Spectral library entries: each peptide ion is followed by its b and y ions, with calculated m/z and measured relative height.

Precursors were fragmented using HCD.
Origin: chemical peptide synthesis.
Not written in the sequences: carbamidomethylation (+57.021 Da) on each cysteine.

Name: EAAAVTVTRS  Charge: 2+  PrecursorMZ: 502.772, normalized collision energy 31
(201.087,16.0) (b_2)
(272.124,16.0) (b_3)
(343.161,8.0) (b_4)
(363.199,8.0) (y_3)
(462.267,17.0) (y_4)
(563.315,100.0) (y_5)
(662.383,55.0) (y_6)
(733.420,33.0) (y_7)
(804.457,31.0) (y_8)
(875.495,3.0) (y_9)

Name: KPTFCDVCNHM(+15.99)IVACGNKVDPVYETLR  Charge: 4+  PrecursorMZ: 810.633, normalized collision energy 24
(750.009,1.0) (b_19+++)
(788.352,3.0) (b_20+++)
(811.404,100.0) (y_14++)
(877.478,5.0) (y_7)
(992.505,3.0) (y_8)

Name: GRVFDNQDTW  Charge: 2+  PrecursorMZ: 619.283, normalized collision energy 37
(205.097,67.0) (y_1)
(214.130,11.0) (b_2)
(306.145,24.0) (y_2)
(313.198,7.0) (b_3)
(460.267,16.0) (b_4)
(575.294,72.0) (b_5)
(689.337,40.0) (b_6)
(817.395,15.0) (b_7)
(932.422,100.0) (b_8)
(1033.470,14.0) (b_9)

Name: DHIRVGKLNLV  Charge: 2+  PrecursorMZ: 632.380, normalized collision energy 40
(118.086,6.0) (y_1)
(231.170,11.0) (y_2)
(253.093,100.0) (b_2)
(339.688,2.0) (b_6++)
(366.177,17.0) (b_3)
(403.735,14.0) (b_7++)
(460.277,21.0) (b_8++)
(517.299,13.0) (b_9++)
(522.278,18.0) (b_4)
(573.841,3.0) (b_10++)
(621.347,4.0) (b_5)
(678.368,15.0) (b_6)
(806.463,26.0) (b_7)
(898.583,6.0) (y_8)
(919.547,10.0) (b_8)
(1011.667,6.0) (y_9)
(1033.590,7.0) (b_9)

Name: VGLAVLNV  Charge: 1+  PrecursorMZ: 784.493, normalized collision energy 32
(232.129,17.0) (y_2)
(270.181,30.0) (b_3)
(341.218,100.0) (b_4)
(345.213,9.0) (y_3)
(440.287,42.0) (b_5)
(444.282,3.0) (y_4)
(553.371,11.0) (b_6)
(667.414,4.0) (b_7)

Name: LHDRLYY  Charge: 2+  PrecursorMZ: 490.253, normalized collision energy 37
(182.081,52.0) (y_1)
(251.150,30.0) (b_2)
(261.643,15.0) (b_4++)
(318.185,6.0) (b_5++)
(345.145,9.0) (y_2)
(366.177,2.0) (b_3)
(399.716,3.0) (b_6++)
(433.711,95.0) (y_6++)
(458.229,2.0) (y_3)
(522.278,21.0) (b_4)
(614.330,24.0) (y_4)
(635.362,7.0) (b_5)
(729.357,100.0) (y_5)
(798.426,3.0) (b_6)
(866.416,28.0) (y_6)

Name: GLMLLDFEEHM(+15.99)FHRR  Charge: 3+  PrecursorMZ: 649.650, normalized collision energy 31
(171.113,30.0) (b_2)
(175.119,20.0) (y_1)
(302.153,53.0) (b_3)
(331.220,1.0) (y_2)
(415.237,12.0) (b_4)
(450.224,10.0) (y_6++)
(468.279,2.0) (y_3)
(514.746,8.0) (y_7++)
(528.321,1.0) (b_5)
(579.267,5.0) (y_8++)
(593.284,2.0) (b_10++)
(615.347,1.0) (y_4)
(652.801,38.0) (y_9++)
(710.315,59.0) (y_10++)
(766.857,100.0) (y_11++)
(823.399,64.0) (y_12++)
(888.919,41.0) (y_13++)

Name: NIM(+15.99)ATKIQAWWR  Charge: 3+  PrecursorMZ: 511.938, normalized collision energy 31
(175.119,11.0) (y_1)
(228.134,18.0) (b_2)
(361.198,12.0) (y_2)
(375.170,7.0) (b_3)
(494.280,19.0) (y_7++)
(544.804,19.0) (y_8++)
(547.278,17.0) (y_3)
(580.322,37.0) (y_9++)
(618.315,35.0) (y_4)
(653.840,100.0) (y_10++)
(680.348,1.0) (b_11++)
(710.382,3.0) (y_11++)
(746.373,48.0) (y_5)
(859.457,36.0) (y_6)
(987.552,11.0) (y_7)
(1088.600,8.0) (y_8)
(1159.637,2.0) (y_9)